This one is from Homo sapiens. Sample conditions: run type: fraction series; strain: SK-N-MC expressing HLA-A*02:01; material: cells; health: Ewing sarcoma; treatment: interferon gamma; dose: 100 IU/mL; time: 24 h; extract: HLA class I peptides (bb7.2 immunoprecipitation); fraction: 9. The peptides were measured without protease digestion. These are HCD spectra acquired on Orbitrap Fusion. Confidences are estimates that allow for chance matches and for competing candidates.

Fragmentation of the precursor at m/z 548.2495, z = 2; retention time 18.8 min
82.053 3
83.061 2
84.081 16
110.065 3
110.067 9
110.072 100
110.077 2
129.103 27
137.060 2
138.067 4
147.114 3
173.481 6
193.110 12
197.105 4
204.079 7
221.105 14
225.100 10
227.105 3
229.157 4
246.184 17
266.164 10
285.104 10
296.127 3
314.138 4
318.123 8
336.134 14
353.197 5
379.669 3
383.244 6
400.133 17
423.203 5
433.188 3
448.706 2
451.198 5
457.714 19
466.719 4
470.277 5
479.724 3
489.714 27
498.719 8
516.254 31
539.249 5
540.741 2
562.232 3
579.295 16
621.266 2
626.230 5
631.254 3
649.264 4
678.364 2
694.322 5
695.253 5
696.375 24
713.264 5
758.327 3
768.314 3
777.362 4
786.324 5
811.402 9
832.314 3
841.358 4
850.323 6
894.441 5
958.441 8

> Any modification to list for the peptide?
Yes, the peptide bears oxidation on M2.

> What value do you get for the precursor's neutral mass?
Applying (m/z − 1.00728) × 2 yields 1094.484 Da.

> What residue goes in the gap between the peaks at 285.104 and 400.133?
The spacing comes out at 115.029. That corresponds to aspartate (D), residue mass 115.027.

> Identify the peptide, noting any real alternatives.
HM(+15.99)DPESHKV
Est. probability: 0.99
Could also be: none in contention

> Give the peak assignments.
110.072 [H immonium], 516.254 [precursor-CH4SO^2], 489.714 [b8^2], 696.375 [y6], 246.184 [y2], 400.133 [b3], 84.081 [K-NH3 immonium], 579.295 [internal PESHK], 221.105 [b2-CH4SO], 336.134 [b3-CH4SO], 285.104 [b2], 225.100 [internal SH], 266.164 [internal HK], 811.402 [y7], 958.441 [y8], 850.323 [b7], 383.244 [y3], 894.441 [y8-CH4SO], 470.277 [y4], 786.324 [b7-CH4SO], 713.264 [b6], 626.230 [b5], 539.249 [precursor-H2O^2], 353.197 [internal SHK], 695.253 [b6-H2O], 451.198 [internal PESH], 229.157 [y2-NH3], 314.138 [internal PES], 649.264 [b6-CH4SO], 197.105 [internal SH-CO], 562.232 [b5-CH4SO], 433.188 [b4-CH4SO], 479.724 [y8^2], 227.105 [internal PE], 296.127 [internal PES-H2O], 832.314 [b7-H2O], 678.364 [y6-H2O]

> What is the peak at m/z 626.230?
Assignment for m/z 626.230: b5, i.e. the first 5 residues (HMDPE), charge 1+.